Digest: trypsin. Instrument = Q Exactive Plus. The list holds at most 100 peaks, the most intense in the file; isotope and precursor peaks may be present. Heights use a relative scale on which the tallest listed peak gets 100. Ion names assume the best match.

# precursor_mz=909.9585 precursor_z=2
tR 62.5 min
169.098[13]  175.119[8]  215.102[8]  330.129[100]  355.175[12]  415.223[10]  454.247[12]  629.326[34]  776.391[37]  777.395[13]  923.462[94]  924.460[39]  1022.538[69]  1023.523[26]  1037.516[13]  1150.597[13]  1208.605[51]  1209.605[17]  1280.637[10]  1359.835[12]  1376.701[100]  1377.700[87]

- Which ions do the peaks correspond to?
  175.119 is y1 | 629.326 is y5 | 776.391 is y6 | 923.462 is y7 | 1022.538 is y8 | 1208.605 is y9 | 1376.701 is y11 | 215.102 is b2 | 330.129 is b3 | 169.098 is int. PA | 355.175 is int. PAW | 454.247 is int. PAWV | 777.395 is y6 M+1 | 924.460 is y7 M+1 | 1209.605 is y9 M+1 | 1377.700 is y11 M+1

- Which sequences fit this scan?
  VDDLPAWVFFPDIER
Match confidence: almost certain

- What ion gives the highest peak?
  At m/z 1376.701 the ion is y11, which denotes the last 11 residues (PAWVFFPDIER), charge 1+.